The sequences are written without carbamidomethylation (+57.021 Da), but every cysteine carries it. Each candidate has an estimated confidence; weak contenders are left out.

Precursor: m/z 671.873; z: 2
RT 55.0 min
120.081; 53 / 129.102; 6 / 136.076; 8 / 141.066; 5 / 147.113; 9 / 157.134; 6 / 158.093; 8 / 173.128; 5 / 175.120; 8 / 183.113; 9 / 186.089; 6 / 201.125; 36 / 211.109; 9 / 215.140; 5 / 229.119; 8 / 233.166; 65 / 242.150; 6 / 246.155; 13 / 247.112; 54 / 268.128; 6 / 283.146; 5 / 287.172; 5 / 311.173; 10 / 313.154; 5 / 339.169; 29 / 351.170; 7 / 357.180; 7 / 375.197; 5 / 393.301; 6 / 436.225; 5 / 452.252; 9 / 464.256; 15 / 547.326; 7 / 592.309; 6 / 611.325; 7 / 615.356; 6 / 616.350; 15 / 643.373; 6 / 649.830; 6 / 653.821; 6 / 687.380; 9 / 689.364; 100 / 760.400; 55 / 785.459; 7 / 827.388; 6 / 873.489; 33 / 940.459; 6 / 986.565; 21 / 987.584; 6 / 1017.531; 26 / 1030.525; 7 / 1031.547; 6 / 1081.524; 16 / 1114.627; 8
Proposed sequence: EVGALLAPGSGPFK
Reliability: 0.99
Next best: none
PTMs: none; Chemical formula: C62H99N15O18; Theoretical neutral mass: 1341.7293 Da; Explained intensity: 52%; Precursor neutral mass: 1341.731 Da; Order taken from the database: E1-V2, G3-A4, G9-F13
Peaks accounted for: y7 689.36 | y8 760.40 | F immonium 120.08 | a2 201.13 | y9 873.49 | b4-H2O 339.17 | y10 986.57 | b5-H2O 452.25 | b2-H2O 211.11 | y1 147.11 | b2 229.12 | y12 1114.63 | b4 357.18 | y6 592.31 | b3-H2O 268.13 | y1-H2O 129.10 | b12-H2O 1031.55 | GAL internal 242.15 | APGS internal 313.15

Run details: Taxonomy: Brucella abortus. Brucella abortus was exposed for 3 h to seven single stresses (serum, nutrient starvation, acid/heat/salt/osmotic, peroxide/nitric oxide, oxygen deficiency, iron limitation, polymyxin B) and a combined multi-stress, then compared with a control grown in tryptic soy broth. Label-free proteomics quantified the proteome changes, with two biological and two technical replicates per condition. Sample conditions: strain: 104-M; material: cells. Digest: trypsin. The peptides were measured on Q Exactive.